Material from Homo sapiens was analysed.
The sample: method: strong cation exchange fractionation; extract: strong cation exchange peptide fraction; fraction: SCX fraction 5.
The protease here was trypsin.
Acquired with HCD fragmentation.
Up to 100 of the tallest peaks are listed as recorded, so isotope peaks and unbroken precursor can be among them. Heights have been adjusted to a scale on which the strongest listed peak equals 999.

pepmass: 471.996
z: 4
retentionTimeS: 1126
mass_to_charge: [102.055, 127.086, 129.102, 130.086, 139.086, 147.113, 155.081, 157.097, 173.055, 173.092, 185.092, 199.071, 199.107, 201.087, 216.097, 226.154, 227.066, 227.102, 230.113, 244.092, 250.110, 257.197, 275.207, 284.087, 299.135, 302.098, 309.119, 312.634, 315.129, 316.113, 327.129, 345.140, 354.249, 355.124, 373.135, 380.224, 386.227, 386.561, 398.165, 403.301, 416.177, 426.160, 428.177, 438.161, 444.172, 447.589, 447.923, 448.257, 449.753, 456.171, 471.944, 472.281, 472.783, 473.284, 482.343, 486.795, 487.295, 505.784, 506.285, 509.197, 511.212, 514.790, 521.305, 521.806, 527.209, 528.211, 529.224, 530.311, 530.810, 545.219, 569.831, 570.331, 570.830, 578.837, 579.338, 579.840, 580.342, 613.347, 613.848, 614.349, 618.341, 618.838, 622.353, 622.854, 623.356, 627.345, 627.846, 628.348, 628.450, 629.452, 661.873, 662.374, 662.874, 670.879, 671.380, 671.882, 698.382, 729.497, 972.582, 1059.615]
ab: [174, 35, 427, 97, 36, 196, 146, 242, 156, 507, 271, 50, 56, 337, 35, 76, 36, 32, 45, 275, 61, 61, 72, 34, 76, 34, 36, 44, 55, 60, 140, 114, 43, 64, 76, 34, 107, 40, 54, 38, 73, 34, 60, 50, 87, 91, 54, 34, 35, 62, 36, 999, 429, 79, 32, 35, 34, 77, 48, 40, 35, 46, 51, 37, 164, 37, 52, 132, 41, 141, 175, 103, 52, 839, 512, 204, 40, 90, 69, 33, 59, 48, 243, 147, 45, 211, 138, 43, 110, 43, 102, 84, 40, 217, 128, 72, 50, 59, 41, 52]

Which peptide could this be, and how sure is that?
AEDGATPSPSNETPKKKK
Confidence: 99%
Not ruled out: -

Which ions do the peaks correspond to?
y(1) = 147.113, y(2) = 275.207, y(3) = 403.301, y(5) = 628.450, y(6) = 729.497, y(8) = 972.582, y(8) 2+ = 486.795, y(9) = 1059.615, y(9) 2+ = 530.311, y(10) 2+ = 578.837, y(10) 3+ = 386.227, y(11) 2+ = 622.353, y(12) 2+ = 670.879, y(12) 3+ = 447.589, b(2) = 201.087, b(3) = 316.113, b(4) = 373.135, b(5) = 444.172, b(6) = 545.219, y(1)-H2O = 129.102, y(1)-NH3 = 130.086, y(2)-H2O = 257.197, y(9)-H2O 2+ = 521.305, y(10)-H2O 2+ = 569.831, y(11)-H2O 2+ = 613.347, y(12)-H2O 2+ = 661.873, b(4)-H2O = 355.124, b(5)-H2O = 426.160, b(6)-H2O = 527.209, a(2) = 173.092, a(4) = 345.140, a(5) = 416.177, PS-CO internal = 157.097, DG internal = 173.055, PS internal = 185.092, TP internal = 199.107, NE-CO internal = 216.097, PK internal = 226.154, GAT internal = 230.113, NE internal = 244.092, EDG-H2O internal = 284.087, PSN internal = 299.135, EDG internal = 302.098, PKK internal = 354.249, PSNE internal = 428.177, PKKK internal = 482.343, PSNET internal = 529.224, immonium E = 102.055, y(10) 3+ iso1 = 386.561, y(12) 3+ iso1 = 447.923, y(12) 3+ iso2 = 448.257, y(8) 2+ iso1 = 487.295, y(9)-H2O 2+ iso1 = 521.806, b(6)-H2O iso1 = 528.211, y(9) 2+ iso1 = 530.810, y(10)-H2O 2+ iso1 = 570.331, y(10)-H2O 2+ iso2 = 570.830, y(10) 2+ iso1 = 579.338, y(10) 2+ iso2 = 579.840, y(10) 2+ iso3 = 580.342, y(11)-H2O 2+ iso1 = 613.848, y(11)-H2O 2+ iso2 = 614.349, y(11) 2+ iso1 = 622.854, y(11) 2+ iso2 = 623.356, y(5) iso1 = 629.452, y(12)-H2O 2+ iso1 = 662.374, y(12)-H2O 2+ iso2 = 662.874, y(12) 2+ iso1 = 671.380, y(12) 2+ iso2 = 671.882